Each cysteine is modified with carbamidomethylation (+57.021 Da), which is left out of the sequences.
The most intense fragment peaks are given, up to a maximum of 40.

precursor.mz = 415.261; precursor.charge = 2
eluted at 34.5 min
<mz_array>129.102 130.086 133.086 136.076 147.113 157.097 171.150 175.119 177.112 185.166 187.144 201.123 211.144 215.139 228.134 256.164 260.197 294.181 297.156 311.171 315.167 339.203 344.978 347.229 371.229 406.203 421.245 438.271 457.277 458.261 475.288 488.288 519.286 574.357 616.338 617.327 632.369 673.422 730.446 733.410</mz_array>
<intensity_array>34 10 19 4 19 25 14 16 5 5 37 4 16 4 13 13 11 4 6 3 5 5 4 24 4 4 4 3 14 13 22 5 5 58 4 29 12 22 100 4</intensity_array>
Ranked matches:
* VGVVQSIK [secure, 99%]
PTMs: none
Chemical formula: C37H68N10O11
Monoisotopic mass: 828.5069 Da
Bonds covered: 7 of 7
Observed mass: 828.507 Da
Ion assignments: 129.102 a_2 | 130.086 y_1-NH3 | 147.113 y_1 | 157.097 b_2 | 201.123 SI internal | 228.134 VQ internal | 256.164 b_3 | 260.197 y_2 | 297.156 VQS-H2O internal | 315.167 VQS internal | 347.229 y_3 | 457.277 y_4-H2O | 458.261 y_4-NH3 | 475.288 y_4 | 574.357 y_5 | 673.422 y_6 | 730.446 y_7

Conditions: The material is from Homo sapiens. Fragment ions were generated by HCD.